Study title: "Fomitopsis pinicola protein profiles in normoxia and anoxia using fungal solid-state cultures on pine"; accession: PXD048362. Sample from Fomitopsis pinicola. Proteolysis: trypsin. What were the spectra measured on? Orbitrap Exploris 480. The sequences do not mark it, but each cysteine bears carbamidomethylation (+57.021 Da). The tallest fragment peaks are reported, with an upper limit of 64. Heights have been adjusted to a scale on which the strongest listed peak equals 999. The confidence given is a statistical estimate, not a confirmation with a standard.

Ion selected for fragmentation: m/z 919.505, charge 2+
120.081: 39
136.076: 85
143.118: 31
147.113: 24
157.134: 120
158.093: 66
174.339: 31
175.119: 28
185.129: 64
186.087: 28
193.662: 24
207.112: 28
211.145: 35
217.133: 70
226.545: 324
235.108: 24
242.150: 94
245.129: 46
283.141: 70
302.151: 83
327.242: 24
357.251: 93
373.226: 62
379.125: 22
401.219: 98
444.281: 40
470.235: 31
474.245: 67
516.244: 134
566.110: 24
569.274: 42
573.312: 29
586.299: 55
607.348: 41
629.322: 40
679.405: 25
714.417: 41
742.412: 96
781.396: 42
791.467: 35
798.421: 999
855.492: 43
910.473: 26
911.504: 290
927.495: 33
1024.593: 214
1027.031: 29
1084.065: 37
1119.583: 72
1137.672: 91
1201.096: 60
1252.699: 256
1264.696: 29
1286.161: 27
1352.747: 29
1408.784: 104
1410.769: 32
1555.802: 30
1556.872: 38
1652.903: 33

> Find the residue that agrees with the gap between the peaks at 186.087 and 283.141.
The difference is 97.054, which corresponds to proline (P), residue mass 97.053.

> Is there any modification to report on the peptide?
Nope.

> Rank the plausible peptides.
NAPFGVDLLIPQVGGNAR
Posterior probability: 90%

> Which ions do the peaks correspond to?
- y1, 175.119
- y5, 474.245
- y6, 573.312
- y8, 798.421
- y9, 911.504
- y10, 1024.593
- y11, 1137.672
- y12, 1252.699
- y14, 1408.784
- y16, 1652.903
- b2, 186.087
- b3, 283.141
- b6, 586.299
- b9, 927.495
- y8-NH3, 781.396
- b6-NH3, 569.274
- b9-NH3, 910.473
- a2, 158.093
- internal IP, 211.145
- internal PF-CO, 217.133
- internal PF, 245.129
- internal PFG, 302.151
- internal PFGV, 401.219
- internal PFGVD, 516.244
- immonium F, 120.081